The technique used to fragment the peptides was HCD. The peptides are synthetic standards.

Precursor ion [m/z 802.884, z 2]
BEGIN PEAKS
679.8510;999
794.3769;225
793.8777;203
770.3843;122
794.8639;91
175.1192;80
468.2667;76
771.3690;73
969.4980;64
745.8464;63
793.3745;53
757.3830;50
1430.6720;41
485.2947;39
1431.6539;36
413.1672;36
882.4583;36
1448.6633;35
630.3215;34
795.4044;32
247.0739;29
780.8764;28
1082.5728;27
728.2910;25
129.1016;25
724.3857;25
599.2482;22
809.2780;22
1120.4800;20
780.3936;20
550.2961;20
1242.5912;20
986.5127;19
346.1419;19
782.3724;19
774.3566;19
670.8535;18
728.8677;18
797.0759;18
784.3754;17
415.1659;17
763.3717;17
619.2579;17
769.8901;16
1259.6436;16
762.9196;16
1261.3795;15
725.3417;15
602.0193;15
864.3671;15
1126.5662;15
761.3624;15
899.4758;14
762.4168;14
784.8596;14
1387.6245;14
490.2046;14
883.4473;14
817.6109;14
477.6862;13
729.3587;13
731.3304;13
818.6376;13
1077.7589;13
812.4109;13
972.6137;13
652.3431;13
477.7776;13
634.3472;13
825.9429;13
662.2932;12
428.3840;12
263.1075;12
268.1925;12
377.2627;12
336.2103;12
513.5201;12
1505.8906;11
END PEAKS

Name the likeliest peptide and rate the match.
MDVC[Carbamidomethyl]LSSAQQPGRR
Confidence in the match: secure, 99%
Runners-up: -

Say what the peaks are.
  175.1192 y1
  485.2947 y4
  899.4758 y8
  986.5127 y9
  550.2961 y10++
  1259.6436 y11
  630.3215 y11++
  679.8510 y12++
  247.0739 b2
  346.1419 b3
  619.2579 b5
  864.3671 b8
  1120.4800 b10
  1430.6720 b13
  468.2667 y4-NH3
  724.3857 y6-NH3
  882.4583 y8-NH3
  969.4980 y9-NH3
  1082.5728 y10-NH3
  1242.5912 y11-NH3
  670.8535 y12-H2O++
  793.8777 parent-H2O++
  794.3769 parent-NH3++

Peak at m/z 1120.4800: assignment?
The ion b10 gives the peak at m/z 1120.4800; it corresponds to the first 10 residues (MDVCLSSAQQ), charge 1+.

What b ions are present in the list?
b2, b3, b5, b8, b10 and b13.

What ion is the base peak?
The peak at m/z 679.8510 comes from y12++, that is, the last 12 residues (VCLSSAQQPGRR), charge 2+.